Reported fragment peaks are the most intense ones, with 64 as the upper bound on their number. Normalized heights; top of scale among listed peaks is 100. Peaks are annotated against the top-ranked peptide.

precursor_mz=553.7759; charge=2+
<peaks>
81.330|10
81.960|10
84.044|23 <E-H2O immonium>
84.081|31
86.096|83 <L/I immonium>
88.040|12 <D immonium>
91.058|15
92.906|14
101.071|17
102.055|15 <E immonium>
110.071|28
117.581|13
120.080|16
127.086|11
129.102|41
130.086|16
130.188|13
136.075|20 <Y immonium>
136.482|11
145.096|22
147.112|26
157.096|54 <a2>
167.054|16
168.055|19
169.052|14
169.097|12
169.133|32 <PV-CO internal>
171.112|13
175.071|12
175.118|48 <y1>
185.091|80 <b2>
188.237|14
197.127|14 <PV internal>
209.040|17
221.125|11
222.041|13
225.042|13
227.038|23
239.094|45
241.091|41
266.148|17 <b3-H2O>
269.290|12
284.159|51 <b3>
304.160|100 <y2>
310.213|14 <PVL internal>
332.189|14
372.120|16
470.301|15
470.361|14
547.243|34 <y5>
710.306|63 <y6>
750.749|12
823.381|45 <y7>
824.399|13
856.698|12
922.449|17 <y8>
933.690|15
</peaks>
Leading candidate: SPVLYGADER - 99%
Monoisotopic mass: 1105.5404 Da; Precursor error: -2.8 ppm; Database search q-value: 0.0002

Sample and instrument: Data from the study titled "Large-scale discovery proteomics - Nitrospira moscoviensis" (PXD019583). Species of origin: Nitrospira moscoviensis. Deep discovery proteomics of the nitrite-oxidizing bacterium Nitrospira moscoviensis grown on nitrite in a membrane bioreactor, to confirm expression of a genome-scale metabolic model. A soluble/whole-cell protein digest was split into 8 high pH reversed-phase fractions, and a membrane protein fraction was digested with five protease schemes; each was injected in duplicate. The peptides come from proteins digested with trypsin. The instrument in this experiment was Q Exactive.